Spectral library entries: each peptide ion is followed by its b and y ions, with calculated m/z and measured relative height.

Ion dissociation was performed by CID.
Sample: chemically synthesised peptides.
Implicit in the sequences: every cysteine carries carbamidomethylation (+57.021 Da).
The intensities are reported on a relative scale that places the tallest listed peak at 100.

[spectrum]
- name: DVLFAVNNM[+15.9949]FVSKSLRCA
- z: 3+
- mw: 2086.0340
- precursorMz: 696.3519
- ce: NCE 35
"Mass","int","assignment"
"215.103","5","b(2)"
"250.086","1","y(2)"
"260.139","1","y(4)^2"
"328.187","13","b(3)"
"367.703","1","y(6)^2"
"406.187","2","y(3)"
"411.219","5","y(7)^2"
"460.753","2","y(8)^2"
"475.255","9","b(4)"
"519.271","2","y(4)"
"534.287","2","y(9)^2"
"546.292","12","b(5)"
"606.303","4","y(5)"
"607.805","4","y(10)^2"
"645.361","11","b(6)"
"664.826","8","y(11)^2"
"721.848","44","y(12)^2"
"741.376","1","b(13)^2"
"759.404","2","b(7)"
"771.382","56","y(13)^2"
"784.893","2","b(14)^2"
"806.900","88","y(14)^2"
"821.430","1","y(7)"
"841.435","2","b(15)^2"
"873.446","3","b(8)"
"880.435","100","y(15)^2"
"919.485","4","b(16)^2"
"920.498","2","y(8)"
"936.977","44","y(16)^2"
"986.511","1","y(17)^2"
"999.500","1","b(17)^2"
"1020.482","1","b(9)"
"1067.567","1","y(9)"
"1167.550","1","b(10)"
"1214.602","1","y(10)"
"1266.619","1","b(11)"
"1328.645","1","y(11)"
"1353.651","1","b(12)"
"1442.688","1","y(12)"

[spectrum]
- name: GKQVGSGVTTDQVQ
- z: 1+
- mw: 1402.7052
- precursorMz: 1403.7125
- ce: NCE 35
"Mass","int","assignment"
"413.251","1","b(4)"
"470.272","1","b(5)"
"489.230","1","y(4)"
"557.304","1","b(6)"
"590.278","1","y(5)"
"614.326","2","b(7)"
"691.326","4","y(6)"
"713.394","13","b(8)"
"790.394","1","y(7)"
"814.442","7","b(9)"
"847.416","3","y(8)"
"915.489","10","b(10)"
"934.448","2","y(9)"
"991.469","12","y(10)"
"1030.516","52","b(11)"
"1090.537","8","y(11)"
"1158.575","22","b(12)"
"1218.596","6","y(12)"
"1257.643","100","b(13)"
"1346.691","1","y(13)"

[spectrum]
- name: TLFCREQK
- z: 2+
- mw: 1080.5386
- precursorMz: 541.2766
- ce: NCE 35
"Mass","int","assignment"
"215.139","14","b(2)"
"275.171","12","y(2)"
"339.673","1","b(5)^2"
"360.677","2","y(5)^2"
"362.207","5","b(3)"
"404.195","4","b(6)^2"
"404.214","4","y(3)"
"434.211","100","y(6)^2"
"468.224","19","b(7)^2"
"490.753","22","y(7)^2"
"522.238","5","b(4)"
"560.315","9","y(4)"
"678.339","7","b(5)"
"720.346","30","y(5)"
"807.382","60","b(6)"
"867.414","62","y(6)"
"935.440","35","b(7)"
"980.498","1","y(7)"

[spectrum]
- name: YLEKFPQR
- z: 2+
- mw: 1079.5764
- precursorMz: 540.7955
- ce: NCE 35
"Mass","int","assignment"
"175.119","9","y(1)"
"274.153","1","y(4)^2"
"277.155","33","b(2)"
"303.178","2","y(2)"
"338.200","7","y(5)^2"
"341.184","1","b(5)^2"
"400.230","90","y(3)"
"402.722","26","y(6)^2"
"406.197","23","b(3)"
"453.740","1","b(7)^2"
"459.264","34","y(7)^2"
"534.292","10","b(4)"
"547.299","100","y(4)"
"675.394","59","y(5)"
"681.361","34","b(5)"
"778.413","1","b(6)"
"804.436","89","y(6)"
"906.472","7","b(7)"
"917.520","2","y(7)"

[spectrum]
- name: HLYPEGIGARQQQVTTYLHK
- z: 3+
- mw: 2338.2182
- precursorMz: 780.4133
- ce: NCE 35
"Mass","int","assignment"
"251.150","13","b(2)"
"256.137","1","b(4)^2"
"284.172","2","y(2)"
"331.187","1","y(5)^2"
"349.169","1","b(6)^2"
"397.256","9","y(3)"
"414.214","15","b(3)"
"431.245","1","y(7)^2"
"434.222","2","b(8)^2"
"495.274","1","y(8)^2"
"511.266","2","b(4)"
"559.304","1","y(9)^2"
"560.319","1","y(4)"
"611.820","2","b(11)^2"
"623.333","6","y(10)^2"
"640.309","4","b(5)"
"661.367","2","y(5)"
"701.383","2","y(11)^2"
"739.879","6","b(13)^2"
"762.414","46","y(6)"
"765.413","8","y(13)^2"
"789.413","3","b(14)^2"
"810.414","2","b(7)"
"821.955","1","y(14)^2"
"839.937","2","b(15)^2"
"850.466","7","y(15)^2"
"861.483","1","y(7)"
"867.436","2","b(8)"
"914.987","2","y(16)^2"
"963.513","100","y(17)^2"
"971.992","5","b(17)^2"
"989.541","2","y(8)"
"1028.534","17","b(18)^2"
"1094.574","1","b(10)"
"1101.587","21","y(19)^2"
"1117.600","1","y(9)"
"1222.633","1","b(11)"
"1245.659","1","y(10)"
"1350.691","1","b(12)"
"1401.760","1","y(11)"
"1472.797","1","y(12)"
"1478.750","1","b(13)"
"1529.818","1","y(13)"
"1642.902","1","y(14)"

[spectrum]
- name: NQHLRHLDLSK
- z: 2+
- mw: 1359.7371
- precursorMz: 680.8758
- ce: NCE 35
"Mass","int","assignment"
"234.145","11","y(2)"
"243.109","2","b(2)"
"288.174","2","y(5)^2"
"325.180","1","b(5)^2"
"347.229","44","y(3)"
"380.168","9","b(3)"
"393.710","4","b(6)^2"
"434.754","1","y(7)^2"
"450.252","10","b(7)^2"
"462.256","21","y(4)"
"491.296","2","y(8)^2"
"493.252","9","b(4)"
"507.765","82","b(8)^2"
"559.825","46","y(9)^2"
"564.307","63","b(9)^2"
"575.340","11","y(5)"
"607.823","41","b(10)^2"
"623.854","4","y(10)^2"
"649.353","33","b(5)"
"712.399","16","y(6)"
"786.412","14","b(6)"
"868.500","20","y(7)"
"899.496","31","b(7)"
"981.584","14","y(8)"
"1014.523","100","b(8)"
"1118.643","10","y(9)"
"1127.607","23","b(9)"
"1214.639","4","b(10)"
"1246.702","1","y(10)"

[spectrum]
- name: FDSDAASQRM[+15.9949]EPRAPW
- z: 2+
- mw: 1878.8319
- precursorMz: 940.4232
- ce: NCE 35
"Mass","int","assignment"
"302.150","2","y(2)"
"373.187","1","y(3)"
"465.162","1","b(4)"
"529.288","1","y(4)"
"536.199","1","b(5)"
"593.793","1","y(9)^2"
"607.236","1","b(6)"
"626.341","58","y(5)"
"637.309","1","y(10)^2"
"676.283","35","b(12)^2"
"694.268","1","b(7)"
"708.346","61","y(12)^2"
"754.333","9","b(13)^2"
"755.383","3","y(6)"
"765.860","2","y(13)^2"
"789.852","7","b(14)^2"
"809.376","100","y(14)^2"
"822.326","1","b(8)"
"838.378","4","b(15)^2"
"902.419","2","y(7)"
"978.428","3","b(9)"
"1058.520","1","y(8)"
"1125.463","1","b(10)"
"1186.579","1","y(9)"
"1254.505","25","b(11)"
"1273.611","1","y(10)"
"1507.659","1","b(13)"
"1578.697","1","b(14)"

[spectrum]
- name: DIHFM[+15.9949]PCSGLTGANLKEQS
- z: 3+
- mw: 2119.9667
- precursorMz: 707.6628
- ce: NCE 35
"Mass","int","assignment"
"229.118","7","b(2)"
"234.108","2","y(2)"
"246.127","2","y(4)^2"
"257.126","1","b(4)^2"
"363.151","5","y(3)"
"366.177","7","b(3)"
"379.171","2","b(6)^2"
"395.209","2","y(7)^2"
"459.186","5","b(7)^2"
"474.243","16","y(9)^2"
"491.246","24","y(4)"
"502.702","6","b(8)^2"
"513.246","10","b(4)"
"531.213","8","b(9)^2"
"559.296","10","y(11)^2"
"587.755","44","b(10)^2"
"604.330","16","y(5)"
"638.278","89","b(11)^2"
"660.281","26","b(5)"
"666.789","46","b(12)^2"
"682.827","20","y(13)^2"
"702.308","1","b(13)^2"
"718.373","18","y(6)"
"731.354","14","y(14)^2"
"757.334","6","b(6)"
"759.329","33","b(14)^2"
"789.410","14","y(7)"
"804.871","8","y(15)^2"
"815.871","100","b(15)^2"
"846.432","37","y(8)"
"879.919","59","b(16)^2"
"917.364","7","b(7)"
"944.440","57","b(17)^2"
"946.935","14","y(17)^2"
"947.479","31","y(9)"
"1003.477","7","y(18)^2"
"1004.396","10","b(8)"
"1008.469","54","b(18)^2"
"1060.563","2","y(10)"
"1061.418","8","b(9)"
"1117.585","3","y(11)"
"1174.502","13","b(10)"
"1204.617","2","y(12)"
"1275.550","3","b(11)"
"1332.571","1","b(12)"
"1364.647","1","y(13)"
"1403.608","1","b(13)"
"1517.651","1","b(14)"
"1630.735","1","b(15)"

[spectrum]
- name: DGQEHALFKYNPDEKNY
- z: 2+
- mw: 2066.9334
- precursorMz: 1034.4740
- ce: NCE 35
"Mass","int","assignment"
"296.124","1","y(2)"
"301.114","1","b(3)"
"424.219","13","y(3)"
"430.157","1","b(4)"
"553.262","24","y(4)"
"567.216","20","b(5)"
"595.285","1","b(10)^2"
"638.253","40","b(6)"
"652.307","1","b(11)^2"
"659.309","1","y(10)^2"
"668.289","3","y(5)"
"700.833","3","b(12)^2"
"751.337","49","b(7)"
"751.370","49","y(12)^2"
"758.347","8","b(13)^2"
"765.341","61","y(6)"
"819.899","32","y(13)^2"
"822.868","19","b(14)^2"
"879.384","30","y(7)"
"884.420","4","y(14)^2"
"886.916","62","b(15)^2"
"898.405","62","b(8)"
"943.937","28","b(16)^2"
"948.450","3","y(15)^2"
"976.961","100","y(16)^2"
"1026.500","1","b(9)"
"1042.448","9","y(8)"
"1170.543","35","y(9)"
"1189.564","15","b(10)"
"1303.607","86","b(11)"
"1317.611","39","y(10)"
"1400.659","8","b(12)"
"1430.695","26","y(11)"
"1501.732","21","y(12)"
"1515.686","46","b(13)"
"1638.791","5","y(13)"
"1644.729","20","b(14)"
"1767.834","1","y(14)"
"1772.824","1","b(15)"
"1895.892","1","y(15)"

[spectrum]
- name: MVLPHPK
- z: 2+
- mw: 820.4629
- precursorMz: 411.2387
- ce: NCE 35
"Mass","int","assignment"
"147.113","1","y(1)"
"231.116","54","b(2)"
"244.166","10","y(2)"
"296.184","6","y(5)^2"
"338.186","1","b(6)^2"
"344.200","18","b(3)"
"345.719","1","y(6)^2"
"381.224","3","y(3)"
"441.253","1","b(4)"
"478.277","56","y(4)"
"578.312","9","b(5)"
"591.361","100","y(5)"
"675.365","1","b(6)"
"690.430","15","y(6)"

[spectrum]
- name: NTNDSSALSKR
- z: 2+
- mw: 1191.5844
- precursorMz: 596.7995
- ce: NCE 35
"Mass","int","assignment"
"175.119","10","y(1)"
"216.098","11","b(2)"
"287.687","1","y(5)^2"
"303.214","9","y(2)"
"330.141","14","b(3)"
"331.203","7","y(6)^2"
"374.719","10","y(7)^2"
"390.246","43","y(3)"
"432.233","5","y(8)^2"
"445.168","32","b(4)"
"489.254","65","y(9)^2"
"503.330","30","y(4)"
"509.744","4","b(10)^2"
"532.200","12","b(5)"
"539.778","88","y(10)^2"
"574.367","67","y(5)"
"619.232","1","b(6)"
"661.399","34","y(6)"
"690.269","3","b(7)"
"748.431","100","y(7)"
"803.353","6","b(8)"
"863.458","49","y(8)"
"890.385","3","b(9)"
"977.501","37","y(9)"
"1018.480","8","b(10)"
"1078.549","2","y(10)"

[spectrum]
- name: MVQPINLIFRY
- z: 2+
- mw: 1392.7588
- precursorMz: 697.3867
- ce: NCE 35
"Mass","int","assignment"
"231.116","6","b(2)"
"338.182","7","y(2)"
"359.175","29","b(3)"
"413.235","1","y(6)^2"
"456.228","1","b(4)"
"469.777","1","y(7)^2"
"485.251","15","y(3)"
"518.303","3","y(8)^2"
"569.312","3","b(5)"
"582.332","46","y(9)^2"
"598.335","13","y(4)"
"606.850","37","b(10)^2"
"631.866","2","y(10)^2"
"683.354","2","b(6)"
"711.419","4","y(5)"
"796.439","4","b(7)"
"825.462","10","y(6)"
"909.523","5","b(8)"
"938.546","2","y(7)"
"1035.599","100","y(8)"
"1056.591","3","b(9)"
"1163.657","10","y(9)"
"1212.692","1","b(10)"
"1262.726","1","y(10)"

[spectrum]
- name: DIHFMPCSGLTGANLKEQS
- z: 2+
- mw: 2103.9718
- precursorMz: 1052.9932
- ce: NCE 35
"Mass","int","assignment"
"363.151","1","y(3)"
"366.177","19","b(3)"
"474.243","2","y(9)^2"
"491.246","7","y(4)"
"513.246","32","b(4)"
"523.215","1","b(9)^2"
"559.296","1","y(11)^2"
"604.330","4","y(5)"
"630.281","2","b(11)^2"
"644.286","32","b(5)"
"694.310","1","b(13)^2"
"718.373","7","y(6)"
"731.354","5","y(14)^2"
"741.339","6","b(6)"
"751.332","4","b(14)^2"
"789.410","5","y(7)"
"846.432","13","y(8)"
"870.408","3","y(16)^2"
"871.921","5","b(16)^2"
"901.370","5","b(7)"
"936.443","20","b(17)^2"
"938.938","33","y(17)^2"
"947.479","38","y(9)"
"988.402","14","b(8)"
"995.480","49","y(18)^2"
"1000.472","56","b(18)^2"
"1045.423","1","b(9)"
"1060.563","1","y(10)"
"1117.585","8","y(11)"
"1158.507","16","b(10)"
"1204.617","9","y(12)"
"1259.555","11","b(11)"
"1316.576","4","b(12)"
"1364.647","2","y(13)"
"1387.613","15","b(13)"
"1461.700","100","y(14)"
"1501.656","9","b(14)"
"1592.741","25","y(15)"
"1614.740","15","b(15)"
"1739.809","11","y(16)"
"1742.835","5","b(16)"
"1871.878","1","b(17)"
"1876.868","1","y(17)"

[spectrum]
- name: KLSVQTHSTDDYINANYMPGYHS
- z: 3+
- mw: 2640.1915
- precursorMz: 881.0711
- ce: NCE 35
"Mass","int","assignment"
"329.200","1","b(6)^2"
"329.218","1","b(3)"
"346.147","1","y(6)^2"
"406.172","2","y(3)"
"428.287","1","b(4)"
"441.246","2","b(8)^2"
"463.194","5","y(4)"
"520.219","2","y(9)^2"
"549.283","5","b(10)^2"
"556.345","3","b(5)"
"560.246","64","y(5)"
"577.240","3","y(10)^2"
"606.796","13","b(11)^2"
"633.782","5","y(11)^2"
"657.393","4","b(6)"
"688.328","28","b(12)^2"
"691.287","33","y(6)"
"715.314","4","y(12)^2"
"744.870","53","b(13)^2"
"794.452","9","b(7)"
"801.892","35","b(14)^2"
"830.341","4","y(14)^2"
"837.410","62","b(15)^2"
"854.350","25","y(7)"
"894.432","13","b(16)^2"
"924.381","2","y(16)^2"
"968.393","29","y(8)"
"975.963","30","b(17)^2"
"982.532","2","b(9)"
"992.910","1","y(17)^2"
"1039.430","19","y(9)"
"1041.484","100","b(18)^2"
"1043.434","7","y(18)^2"
"1090.010","3","b(19)^2"
"1097.559","3","b(10)"
"1107.463","1","y(19)^2"
"1118.521","4","b(20)^2"
"1153.473","36","y(10)"
"1200.514","14","y(21)^2"
"1212.585","6","b(11)"
"1257.056","7","y(22)^2"
"1266.557","7","y(11)"
"1268.582","2","b(22)^2"
"1375.649","3","b(12)"
"1429.620","5","y(12)"
"1488.733","5","b(13)"
"1544.647","1","y(13)"
"1602.776","1","b(14)"
"1659.674","1","y(14)"
"1673.813","1","b(15)"
"1760.722","1","y(15)"
"1787.856","1","b(16)"
"1847.754","1","y(16)"